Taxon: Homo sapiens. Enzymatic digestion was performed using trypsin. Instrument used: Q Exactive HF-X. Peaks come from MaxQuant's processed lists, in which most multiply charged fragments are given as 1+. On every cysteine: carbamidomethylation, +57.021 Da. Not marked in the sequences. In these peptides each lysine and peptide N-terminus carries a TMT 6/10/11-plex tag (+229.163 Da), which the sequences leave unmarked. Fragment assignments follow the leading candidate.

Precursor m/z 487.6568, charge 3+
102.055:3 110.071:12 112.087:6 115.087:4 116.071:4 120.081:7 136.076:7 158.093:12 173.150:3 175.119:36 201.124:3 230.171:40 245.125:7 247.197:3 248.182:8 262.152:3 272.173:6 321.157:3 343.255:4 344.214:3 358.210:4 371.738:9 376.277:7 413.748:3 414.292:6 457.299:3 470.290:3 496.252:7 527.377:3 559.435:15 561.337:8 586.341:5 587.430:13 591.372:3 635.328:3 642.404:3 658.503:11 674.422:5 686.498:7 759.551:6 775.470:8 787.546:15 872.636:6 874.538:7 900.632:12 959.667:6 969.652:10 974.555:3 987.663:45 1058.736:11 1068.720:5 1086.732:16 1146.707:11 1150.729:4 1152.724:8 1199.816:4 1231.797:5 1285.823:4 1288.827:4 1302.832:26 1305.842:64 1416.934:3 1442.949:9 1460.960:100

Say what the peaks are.
imm(R-17) at 112.09, y1-17 at 158.09, y1 at 175.12, cleaved tag at 230.17, y2-17 at 245.13, y2 at 262.15, y3-17 at 358.21, a1 at 559.44, y5 at 561.34, b1 at 587.43, a2 at 658.50, y6 at 674.42, b2 at 686.50, a3 at 759.55, y7 at 775.47, b3 at 787.55, a4 at 872.64, y8 at 874.54, b4 at 900.63, a5 at 959.67, b5-18 at 969.65, b5 at 987.66, a6 at 1058.74, b6-18 at 1068.72, b6 at 1086.73, b7 at 1199.82, precursor at 1460.96

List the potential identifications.
KVTLSVLSR
ID confidence: confident, 99%

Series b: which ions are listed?
b1, b2, b3, b4, b5, b6 and b7.

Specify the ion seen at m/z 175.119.
The signal at m/z 175.119 corresponds to y1, namely the last residue (R), charge 1+.